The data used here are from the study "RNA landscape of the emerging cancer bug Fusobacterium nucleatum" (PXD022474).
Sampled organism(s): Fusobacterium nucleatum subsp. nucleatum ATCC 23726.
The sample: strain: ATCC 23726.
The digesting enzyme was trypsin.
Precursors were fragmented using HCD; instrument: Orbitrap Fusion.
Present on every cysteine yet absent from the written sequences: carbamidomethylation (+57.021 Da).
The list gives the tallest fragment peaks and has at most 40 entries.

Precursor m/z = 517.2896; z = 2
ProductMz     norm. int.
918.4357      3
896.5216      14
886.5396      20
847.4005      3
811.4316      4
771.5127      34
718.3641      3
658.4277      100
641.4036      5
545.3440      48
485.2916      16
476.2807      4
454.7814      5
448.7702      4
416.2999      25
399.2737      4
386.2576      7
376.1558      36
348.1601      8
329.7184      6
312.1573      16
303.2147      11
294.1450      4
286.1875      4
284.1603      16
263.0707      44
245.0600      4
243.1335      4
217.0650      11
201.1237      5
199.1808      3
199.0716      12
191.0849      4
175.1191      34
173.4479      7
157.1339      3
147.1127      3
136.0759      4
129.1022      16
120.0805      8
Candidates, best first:
  M[+15.9949]DILEIKR (confident, 99%)
Mods: oxidation on M1
Cleavages seen: 7 of 7
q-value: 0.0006
From protein: Peptide chain release factor 2 (prfB, A0AAX3MCE1)
Location: 1-8
Organism: Fusobacterium nucleatum
Matched peaks:
- y_1, 175.1191
- b_2-CH4SO, 199.0716
- internal LE, 243.1335
- b_2-H2O, 245.0600
- b_2, 263.0707
- y_2-NH3, 286.1875
- y_2, 303.2147
- b_3-CH4SO, 312.1573
- y_5++, 329.7184
- a_3, 348.1601
- b_3, 376.1558
- y_6++, 386.2576
- y_3-NH3, 399.2737
- y_3, 416.2999
- p-CH4SO++, 485.2916
- y_4, 545.3440
- y_5-NH3, 641.4036
- y_5, 658.4277
- y_6, 771.5127
- y_7, 886.5396